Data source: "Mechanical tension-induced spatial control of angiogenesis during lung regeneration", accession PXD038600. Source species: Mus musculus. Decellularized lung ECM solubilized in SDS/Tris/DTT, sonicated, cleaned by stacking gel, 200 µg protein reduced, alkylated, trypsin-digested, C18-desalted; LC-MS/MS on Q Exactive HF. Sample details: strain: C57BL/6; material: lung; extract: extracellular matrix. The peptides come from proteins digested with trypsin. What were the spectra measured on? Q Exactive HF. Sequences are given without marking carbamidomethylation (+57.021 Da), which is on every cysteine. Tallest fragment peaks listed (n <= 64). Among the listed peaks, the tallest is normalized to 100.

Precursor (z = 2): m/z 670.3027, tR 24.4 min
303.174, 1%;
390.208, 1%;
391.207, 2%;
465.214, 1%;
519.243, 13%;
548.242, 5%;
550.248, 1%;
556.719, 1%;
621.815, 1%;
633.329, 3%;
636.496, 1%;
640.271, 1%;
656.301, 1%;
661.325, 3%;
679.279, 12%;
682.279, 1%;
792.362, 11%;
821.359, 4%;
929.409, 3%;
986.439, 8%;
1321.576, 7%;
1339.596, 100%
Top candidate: [Gln->pyro-Glu]-QLEGHLCESQR (99%)
Mods: cyclisation to pyroglutamate on the N-terminus
Theoretical neutral mass: 1338.5986 Da
Mass error: -5.8 ppm
Intensity explained: 91%
Bond coverage: 7 of 10
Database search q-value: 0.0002
Source protein: Ciliary rootlet coiled-coil protein 2 (Crocc2, F6XLV1)
Protein positions: 1255-1265
Observed mass: 1338.591 Da
Matched peaks: y2 303.174; y3 390.208; y7^2 465.214; y4 519.243; b5 548.242; a6 633.329; b6 661.325; y5 679.279; y6 792.362; b7 821.359; y7 929.409; y8 986.439; prec 1339.596